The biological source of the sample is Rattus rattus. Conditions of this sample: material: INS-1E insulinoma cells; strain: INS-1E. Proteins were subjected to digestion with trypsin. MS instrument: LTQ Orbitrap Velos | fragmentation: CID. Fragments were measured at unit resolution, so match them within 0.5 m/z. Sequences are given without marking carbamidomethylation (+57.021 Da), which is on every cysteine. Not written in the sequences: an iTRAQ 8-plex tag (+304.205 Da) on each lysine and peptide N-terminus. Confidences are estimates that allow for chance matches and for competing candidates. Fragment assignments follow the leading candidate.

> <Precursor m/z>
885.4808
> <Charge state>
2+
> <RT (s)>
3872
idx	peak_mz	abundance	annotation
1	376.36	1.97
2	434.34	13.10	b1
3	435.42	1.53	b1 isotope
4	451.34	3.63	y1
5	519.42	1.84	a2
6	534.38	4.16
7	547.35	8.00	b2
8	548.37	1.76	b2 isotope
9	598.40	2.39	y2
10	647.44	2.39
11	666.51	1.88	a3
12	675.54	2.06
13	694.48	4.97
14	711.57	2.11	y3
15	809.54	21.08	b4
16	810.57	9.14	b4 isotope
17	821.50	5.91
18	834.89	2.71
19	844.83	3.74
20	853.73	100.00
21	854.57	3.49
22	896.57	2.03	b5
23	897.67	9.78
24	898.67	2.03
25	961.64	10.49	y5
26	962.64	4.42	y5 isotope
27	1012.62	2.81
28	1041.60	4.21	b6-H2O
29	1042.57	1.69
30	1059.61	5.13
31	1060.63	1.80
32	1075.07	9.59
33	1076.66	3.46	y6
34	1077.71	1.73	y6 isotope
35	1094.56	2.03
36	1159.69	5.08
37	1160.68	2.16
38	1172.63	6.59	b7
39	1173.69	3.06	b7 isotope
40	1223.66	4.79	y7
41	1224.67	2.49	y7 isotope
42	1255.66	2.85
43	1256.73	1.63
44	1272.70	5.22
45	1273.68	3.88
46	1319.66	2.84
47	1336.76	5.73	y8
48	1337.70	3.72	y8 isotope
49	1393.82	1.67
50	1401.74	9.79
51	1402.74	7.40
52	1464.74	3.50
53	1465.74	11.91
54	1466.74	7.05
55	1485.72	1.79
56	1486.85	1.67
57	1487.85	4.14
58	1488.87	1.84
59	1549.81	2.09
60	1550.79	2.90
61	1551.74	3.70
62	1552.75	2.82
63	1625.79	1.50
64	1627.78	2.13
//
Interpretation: EIFDSYIM(+15.99)K (99%)
Modified residues: oxidation on M8
Formula: C67[13C]14H128N16[15N]2O23S
Precursor mass error: -3.4 ppm
Order not shown by the fragments: none